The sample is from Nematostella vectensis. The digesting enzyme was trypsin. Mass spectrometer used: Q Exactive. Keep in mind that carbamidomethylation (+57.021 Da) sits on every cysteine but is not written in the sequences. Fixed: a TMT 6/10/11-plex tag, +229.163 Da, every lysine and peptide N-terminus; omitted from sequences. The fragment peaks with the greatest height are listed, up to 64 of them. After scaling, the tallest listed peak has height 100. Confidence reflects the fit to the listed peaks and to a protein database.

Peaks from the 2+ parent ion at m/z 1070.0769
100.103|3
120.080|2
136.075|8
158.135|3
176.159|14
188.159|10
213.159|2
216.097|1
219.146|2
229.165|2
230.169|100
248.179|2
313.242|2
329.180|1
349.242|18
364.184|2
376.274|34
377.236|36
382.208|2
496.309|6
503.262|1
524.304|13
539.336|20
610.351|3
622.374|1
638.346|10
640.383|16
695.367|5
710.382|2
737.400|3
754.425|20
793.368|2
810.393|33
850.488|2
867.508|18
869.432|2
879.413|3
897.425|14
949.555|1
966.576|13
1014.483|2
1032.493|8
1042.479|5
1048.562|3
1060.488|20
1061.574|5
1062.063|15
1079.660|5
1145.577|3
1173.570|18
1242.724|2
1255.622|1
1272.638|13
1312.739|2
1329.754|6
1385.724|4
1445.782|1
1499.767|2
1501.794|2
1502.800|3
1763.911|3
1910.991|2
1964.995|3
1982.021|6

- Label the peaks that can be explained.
  120.08 [imm(F)], 136.08 [imm(Y)], 213.16 [int. IV], 216.10 [int. NT], 230.17 [tag ion], 329.18 [int. LNT], 349.24 [a1], 364.18 [int. SYI], 376.27 [y1], 377.24 [b1], 496.31 [a2], 524.30 [b2], 539.34 [y2], 610.35 [a3], 622.37 [y3-H2O], 638.35 [b3], 640.38 [y3], 695.37 [b4], 737.40 [y4-NH3], 754.43 [y4], 793.37 [b5-NH3], 810.39 [b5], 850.49 [y5-NH3], 867.51 [y5], 869.43 [a6], 879.41 [b6-H2O], 897.43 [b6], 949.56 [y6-NH3], 966.58 [y6], 1032.49 [a7], 1042.48 [b7-H2O], 1060.49 [b7], 1079.66 [y7], 1145.58 [a8], 1173.57 [b8], 1242.72 [y8], 1255.62 [b9-NH3], 1272.64 [b9], 1312.74 [y9-NH3], 1329.75 [y9], 1385.72 [b10], 1499.77 [b11], 1501.79 [y11]

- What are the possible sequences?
  FFNGDSYIVLNTYK
Confidence: 99%

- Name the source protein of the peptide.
  Gelsolin-like domain-containing protein (NEMVEDRAFT_v1g98476, A7RZ88), residues 69 to 82.

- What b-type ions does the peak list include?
  b1, b2, b3, b4, b5, b6, b7, b8, b9, b10 and b11.

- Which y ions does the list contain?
  y1, y2, y3, y4, y5, y6, y7, y8, y9 and y11.